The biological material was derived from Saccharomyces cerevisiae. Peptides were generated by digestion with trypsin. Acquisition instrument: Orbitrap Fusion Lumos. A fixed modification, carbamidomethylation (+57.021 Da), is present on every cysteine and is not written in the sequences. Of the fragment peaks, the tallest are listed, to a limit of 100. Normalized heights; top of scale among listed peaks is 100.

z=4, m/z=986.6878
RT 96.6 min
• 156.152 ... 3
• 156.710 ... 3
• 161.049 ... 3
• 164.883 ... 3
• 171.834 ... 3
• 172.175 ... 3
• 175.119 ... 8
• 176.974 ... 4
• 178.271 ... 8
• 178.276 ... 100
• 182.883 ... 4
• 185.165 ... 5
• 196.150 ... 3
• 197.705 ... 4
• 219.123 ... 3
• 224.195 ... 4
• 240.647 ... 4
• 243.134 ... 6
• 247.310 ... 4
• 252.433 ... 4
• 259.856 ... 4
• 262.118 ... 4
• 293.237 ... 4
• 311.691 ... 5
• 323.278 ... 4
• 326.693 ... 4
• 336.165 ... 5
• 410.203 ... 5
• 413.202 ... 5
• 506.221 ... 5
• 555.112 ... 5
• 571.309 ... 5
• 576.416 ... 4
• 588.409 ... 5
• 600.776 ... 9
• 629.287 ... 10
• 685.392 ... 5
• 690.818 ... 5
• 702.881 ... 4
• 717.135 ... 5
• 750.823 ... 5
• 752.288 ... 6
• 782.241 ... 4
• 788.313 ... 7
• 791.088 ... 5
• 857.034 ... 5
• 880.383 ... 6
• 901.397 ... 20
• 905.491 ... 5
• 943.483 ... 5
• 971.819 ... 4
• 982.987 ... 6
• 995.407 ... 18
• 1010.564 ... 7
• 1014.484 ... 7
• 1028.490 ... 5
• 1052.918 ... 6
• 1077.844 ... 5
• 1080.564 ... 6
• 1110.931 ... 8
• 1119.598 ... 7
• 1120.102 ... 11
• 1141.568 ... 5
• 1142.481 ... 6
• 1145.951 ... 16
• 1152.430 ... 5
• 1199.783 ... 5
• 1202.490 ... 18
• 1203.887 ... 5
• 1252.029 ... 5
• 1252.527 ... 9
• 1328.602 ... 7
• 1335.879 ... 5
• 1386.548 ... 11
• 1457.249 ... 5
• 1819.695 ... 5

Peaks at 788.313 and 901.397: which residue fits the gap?
Observed 113.084, residue mass 113.084, matched to leucine or isoleucine (L/I).

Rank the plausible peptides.
DPVTDEMILEGGALVLADN[+0.9840]GICCIDEFDKMDESDR
Estimated probability: 95%

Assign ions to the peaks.
175.119: y1 | 413.202: b4 | 506.221: y4 | 752.288: y6 | 788.313: b7 | 880.383: y7 | 901.397: b8 | 995.407: y8 | 1014.484: b9 | 1052.918: y17++ | 1142.481: y9 | 1145.951: y19++ | 1202.490: y20++ | 1252.029: y21++ | 1252.527: y21++ iso1 | 1328.602: b13 | 1386.548: y11 | 1819.695: y14

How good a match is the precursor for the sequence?
Calculated m/z 986.6862 implies an error of +1.7 ppm.

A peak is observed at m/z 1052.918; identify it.
m/z 1052.918 represents y17++, namely the last 17 residues (NGICCIDEFDKMDESDR), charge 2+.

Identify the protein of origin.
DNA replication licensing factor MCM7 (MCM7, P38132), residues 500 to 534.

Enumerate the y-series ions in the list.
y1, y4, y6, y7, y8, y9, y11, y14, y17, y19, y20 and y21.